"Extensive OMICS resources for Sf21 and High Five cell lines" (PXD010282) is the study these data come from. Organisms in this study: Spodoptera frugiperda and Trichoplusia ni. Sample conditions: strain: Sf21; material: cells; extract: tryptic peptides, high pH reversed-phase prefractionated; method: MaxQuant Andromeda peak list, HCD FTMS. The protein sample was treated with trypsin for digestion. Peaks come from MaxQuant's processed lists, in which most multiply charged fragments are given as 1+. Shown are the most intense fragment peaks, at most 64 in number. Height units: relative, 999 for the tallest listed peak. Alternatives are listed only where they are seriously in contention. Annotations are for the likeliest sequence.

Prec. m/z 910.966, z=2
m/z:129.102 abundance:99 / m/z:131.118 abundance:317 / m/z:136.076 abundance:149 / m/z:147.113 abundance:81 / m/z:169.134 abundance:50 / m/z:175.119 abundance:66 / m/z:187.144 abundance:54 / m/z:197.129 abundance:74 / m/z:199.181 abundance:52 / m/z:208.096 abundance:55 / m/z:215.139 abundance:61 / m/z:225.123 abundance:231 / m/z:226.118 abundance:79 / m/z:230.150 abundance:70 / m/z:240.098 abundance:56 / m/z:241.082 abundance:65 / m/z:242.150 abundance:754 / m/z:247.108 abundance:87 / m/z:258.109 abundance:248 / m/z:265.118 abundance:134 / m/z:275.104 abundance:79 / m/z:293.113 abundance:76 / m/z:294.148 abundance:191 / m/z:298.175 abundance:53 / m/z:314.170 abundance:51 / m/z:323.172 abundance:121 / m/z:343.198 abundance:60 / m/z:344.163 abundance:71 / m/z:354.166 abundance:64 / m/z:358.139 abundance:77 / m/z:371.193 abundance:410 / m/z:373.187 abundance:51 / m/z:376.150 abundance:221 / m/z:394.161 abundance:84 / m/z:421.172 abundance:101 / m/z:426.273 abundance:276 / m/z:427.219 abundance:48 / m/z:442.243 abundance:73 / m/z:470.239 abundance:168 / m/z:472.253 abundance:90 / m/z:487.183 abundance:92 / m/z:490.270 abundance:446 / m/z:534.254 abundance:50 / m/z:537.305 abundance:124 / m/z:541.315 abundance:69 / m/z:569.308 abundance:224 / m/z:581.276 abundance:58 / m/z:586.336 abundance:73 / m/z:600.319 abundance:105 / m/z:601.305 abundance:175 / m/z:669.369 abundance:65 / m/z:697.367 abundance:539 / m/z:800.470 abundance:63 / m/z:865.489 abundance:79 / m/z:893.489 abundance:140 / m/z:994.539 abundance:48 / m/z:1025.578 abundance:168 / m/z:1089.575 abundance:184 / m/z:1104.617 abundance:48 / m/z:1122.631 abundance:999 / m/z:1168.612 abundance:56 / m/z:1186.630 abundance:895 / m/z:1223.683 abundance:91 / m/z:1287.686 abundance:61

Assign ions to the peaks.
y1 +K at 147.113; y2 +M(ox) at 294.148; y4 +PV at 490.270; y9 at 1089.575; y10 +P at 1186.630; y11 +T at 1287.686; b2 +LQ at 242.150; b3 +E at 371.193; b4 +Y at 534.254; y1-H2O at 129.102; y2-CH4SO at 230.150; y4-CH4SO at 426.273; y5-NH3 at 601.305; y7-CH4SO at 800.470; y9-CH4SO at 1025.578; y10-CH4SO at 1122.631; y11-CH4SO at 1223.683; b2-NH3 at 225.123; b3-NH3 at 354.166; a3 at 343.198; int(PPQ) at 323.172; int(PVM(ox)) at 344.163; int(PQF) at 373.187; int(EYT-H2O) at 376.150; int(EYT) at 394.161; int(QEY) at 421.172; int(PPQF) at 470.239; int(PQFV) at 472.253; int(PPQFV) at 569.308; int(PPQFVQ) at 697.367; immonium Y at 136.076

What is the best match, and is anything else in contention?
1. LQEYTPPQFVQPVM(ox)K | confident

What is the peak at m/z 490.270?
Assignment for m/z 490.270: y4, i.e. the last 4 residues (PVMK), charge 1+.